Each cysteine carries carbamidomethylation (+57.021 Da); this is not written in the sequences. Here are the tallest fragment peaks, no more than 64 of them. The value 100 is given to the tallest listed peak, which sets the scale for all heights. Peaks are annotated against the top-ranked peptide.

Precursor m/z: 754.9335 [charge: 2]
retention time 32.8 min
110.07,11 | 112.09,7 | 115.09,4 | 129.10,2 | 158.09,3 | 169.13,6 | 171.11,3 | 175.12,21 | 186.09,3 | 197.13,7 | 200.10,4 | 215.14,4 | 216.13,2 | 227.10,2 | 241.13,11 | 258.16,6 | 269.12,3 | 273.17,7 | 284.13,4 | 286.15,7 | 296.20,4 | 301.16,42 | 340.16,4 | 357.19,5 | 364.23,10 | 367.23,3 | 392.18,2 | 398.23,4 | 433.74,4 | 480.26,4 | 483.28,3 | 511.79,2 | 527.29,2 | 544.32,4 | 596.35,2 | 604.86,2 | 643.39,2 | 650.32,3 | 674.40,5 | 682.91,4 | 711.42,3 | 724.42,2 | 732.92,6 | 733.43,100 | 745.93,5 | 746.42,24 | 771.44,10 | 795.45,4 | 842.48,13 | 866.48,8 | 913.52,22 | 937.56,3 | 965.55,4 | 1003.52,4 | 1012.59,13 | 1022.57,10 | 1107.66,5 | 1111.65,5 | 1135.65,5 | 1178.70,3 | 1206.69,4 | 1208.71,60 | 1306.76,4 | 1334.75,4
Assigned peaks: 175.12 y(1), 544.32 y(5), 643.39 y(6), 771.44 y(8), 842.48 y(9), 913.52 y(10), 1012.59 y(11), 1111.65 y(12), 1208.71 y(13), 604.86 y(13)^2, 682.91 y(14)^2, 301.16 b(2), 596.35 b(5), 795.45 b(8), 398.23 b(8)^2, 866.48 b(9), 433.74 b(9)^2, 965.55 b(10), 483.28 b(10)^2, 1022.57 b(11), 511.79 b(11)^2, 1135.65 b(12), 1206.69 b(13), 1334.75 b(14), 158.09 y(1)-17, 286.15 y(2)-17, 357.19 y(3)-17, 527.29 y(5)-17, 674.40 y(14)-17^2, 284.13 b(2)-17, 480.26 b(4)-17, 273.17 a(2), 937.56 a(10), 1107.66 a(12), 1178.70 a(13), 1306.76 a(14), 745.93 prec-18^2, 746.42 prec-17^2, 169.13 internal-PV-28, 171.11 internal-VA, 197.13 internal-PV, 200.10 internal-AQ, 296.20 internal-PVV, 367.23 internal-PVVA, 112.09 imm. R-17
Peptide call: [Carbamyl]-TRPVVAAGAVGLAQR (confidence 0.99)
Elemental formula: C64H113N23O19 | Error: -3.9 ppm | Matched intensity: 67% | Protein match: Medium-chain specific acyl-CoA dehydrogenase, mitochondrial (ACADM, P11310) | Location: 280-294 | Order taken from the database: none

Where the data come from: The sample is from Homo sapiens. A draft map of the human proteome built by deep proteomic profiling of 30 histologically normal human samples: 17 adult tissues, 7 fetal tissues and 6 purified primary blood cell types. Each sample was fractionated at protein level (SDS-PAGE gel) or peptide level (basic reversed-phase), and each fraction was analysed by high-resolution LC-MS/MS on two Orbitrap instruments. Sample conditions: clinical group: histologically normal; time: adult; material: liver; extract: basic reversed-phase peptide fractionation; method: basic reversed-phase fractionation, LTQ Orbitrap Velos; fraction: 12. Peptides were produced with trypsin as the protease. The method of fragmentation was HCD.